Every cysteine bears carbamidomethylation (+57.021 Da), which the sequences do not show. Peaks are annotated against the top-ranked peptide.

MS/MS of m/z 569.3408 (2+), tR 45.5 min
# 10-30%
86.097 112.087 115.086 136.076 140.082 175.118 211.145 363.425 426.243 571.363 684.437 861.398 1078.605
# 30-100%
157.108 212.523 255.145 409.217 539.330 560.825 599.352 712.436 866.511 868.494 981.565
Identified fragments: L/I immonium at 86.097 | R-NH3 immonium at 112.087 | y(1)-H2O at 157.108 | y(1) at 175.118 | int LP at 211.145 | y(2)-NH3 at 255.145 | y(4)-NH3 at 409.217 | y(4) at 426.243 | y(5) at 539.330 | prec-NH3^2+ at 560.825 | b(5) at 599.352 | a(6) at 684.437 | b(6) at 712.436 | b(8) at 866.511 | y(8) at 868.494 | y(9) at 981.565
Peptide candidates:
1. RLVTELPGPR (0.99)
Mods: none
Molecular formula: C50H88N16O14
Share of listed intensity explained: 84%
Bonds covered: 6 of 9
From protein: 4-aminobutyrate aminotransferase (gabT, A0A4Y4B4Y3)
Location: 23-32
Order not shown by the fragments: V3-E5, P7-G8

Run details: The sample is from Microbacterium sp. Sample conditions: strain: Viu2A. Enzyme: trypsin. Instrument of acquisition: Q Exactive HF.